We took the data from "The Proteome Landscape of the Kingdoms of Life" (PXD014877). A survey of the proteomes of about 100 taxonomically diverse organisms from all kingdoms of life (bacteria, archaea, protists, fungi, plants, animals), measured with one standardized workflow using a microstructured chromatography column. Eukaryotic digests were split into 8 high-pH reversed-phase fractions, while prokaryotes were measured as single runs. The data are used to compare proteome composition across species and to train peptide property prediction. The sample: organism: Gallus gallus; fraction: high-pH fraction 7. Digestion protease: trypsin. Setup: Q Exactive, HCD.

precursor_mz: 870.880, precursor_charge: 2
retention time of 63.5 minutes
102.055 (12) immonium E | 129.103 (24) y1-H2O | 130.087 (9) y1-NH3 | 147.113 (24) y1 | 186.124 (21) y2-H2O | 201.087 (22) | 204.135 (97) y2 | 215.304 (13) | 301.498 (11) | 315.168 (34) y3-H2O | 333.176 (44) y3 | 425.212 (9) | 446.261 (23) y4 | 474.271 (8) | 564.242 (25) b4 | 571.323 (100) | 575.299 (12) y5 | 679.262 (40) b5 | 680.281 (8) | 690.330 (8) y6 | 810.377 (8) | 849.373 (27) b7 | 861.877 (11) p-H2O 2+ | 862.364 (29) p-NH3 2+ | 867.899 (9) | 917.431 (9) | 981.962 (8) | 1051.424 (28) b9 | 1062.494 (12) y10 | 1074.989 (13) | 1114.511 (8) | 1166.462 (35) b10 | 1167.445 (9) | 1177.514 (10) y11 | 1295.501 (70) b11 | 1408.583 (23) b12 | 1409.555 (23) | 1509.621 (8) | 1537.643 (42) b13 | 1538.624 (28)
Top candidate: RYEDDGISDDEIEGK (almost certain, 99%)
Formula: C71H109N19O32; Theoretical neutral mass: 1739.7486 Da; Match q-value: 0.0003